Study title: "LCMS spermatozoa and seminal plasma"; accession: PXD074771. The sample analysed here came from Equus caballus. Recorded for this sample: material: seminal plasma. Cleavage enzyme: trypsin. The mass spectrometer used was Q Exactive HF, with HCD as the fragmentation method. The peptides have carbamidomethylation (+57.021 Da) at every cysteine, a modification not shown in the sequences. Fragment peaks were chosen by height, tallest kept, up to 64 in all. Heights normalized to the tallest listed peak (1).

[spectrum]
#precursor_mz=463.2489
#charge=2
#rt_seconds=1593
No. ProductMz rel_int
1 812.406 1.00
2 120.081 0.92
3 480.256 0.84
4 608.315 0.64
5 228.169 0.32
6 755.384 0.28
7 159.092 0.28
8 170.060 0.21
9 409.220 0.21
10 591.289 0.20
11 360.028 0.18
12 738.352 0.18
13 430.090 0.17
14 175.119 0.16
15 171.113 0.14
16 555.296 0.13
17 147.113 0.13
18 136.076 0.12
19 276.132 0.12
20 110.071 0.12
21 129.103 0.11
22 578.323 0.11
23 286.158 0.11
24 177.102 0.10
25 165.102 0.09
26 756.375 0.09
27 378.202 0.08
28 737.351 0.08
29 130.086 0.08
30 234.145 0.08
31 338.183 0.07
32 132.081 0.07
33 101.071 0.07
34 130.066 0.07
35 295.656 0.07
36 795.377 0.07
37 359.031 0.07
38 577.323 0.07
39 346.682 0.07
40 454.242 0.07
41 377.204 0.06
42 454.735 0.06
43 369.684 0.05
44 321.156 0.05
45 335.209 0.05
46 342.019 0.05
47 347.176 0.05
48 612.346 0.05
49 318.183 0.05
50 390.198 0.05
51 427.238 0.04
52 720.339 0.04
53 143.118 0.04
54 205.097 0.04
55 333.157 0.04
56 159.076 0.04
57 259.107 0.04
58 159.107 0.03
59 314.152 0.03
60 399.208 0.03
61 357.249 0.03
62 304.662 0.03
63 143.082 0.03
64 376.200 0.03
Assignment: LGFQAAYR
Confidence in the match: secure
Competing matches: none close
Modifications: none; Formula: C43H64N12O11; Monoisotopic mass: 924.4818 Da; Mass error: +1.6 ppm; Matched intensity: 62%; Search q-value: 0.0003; Neutral mass: 924.483 Da
Identified fragments:
| m/z | ion |
|---|---|
| 101.071 | immonium Q |
| 120.081 | immonium F |
| 136.076 | immonium Y |
| 143.082 | int. AA |
| 143.118 | a2+ |
| 171.113 | b2+ |
| 175.119 | y1+ |
| 177.102 | int. GF-CO |
| 205.097 | int. GF |
| 276.132 | int. FQ |
| 304.662 | y5++ |
| 318.183 | b3+ |
| 321.156 | y2-NH3+ |
| 333.157 | int. GFQ |
| 338.183 | y2+ |
| 369.684 | y6-NH3++ |
| 409.220 | y3+ |
| 454.242 | p-H2O++ |
| 454.735 | p-NH3++ |
| 480.256 | y4+ |
| 591.289 | y5-NH3+ |
| 608.315 | y5+ |
| 738.352 | y6-NH3+ |
| 755.384 | y6+ |
| 795.377 | y7-NH3+ |
| 812.406 | y7+ |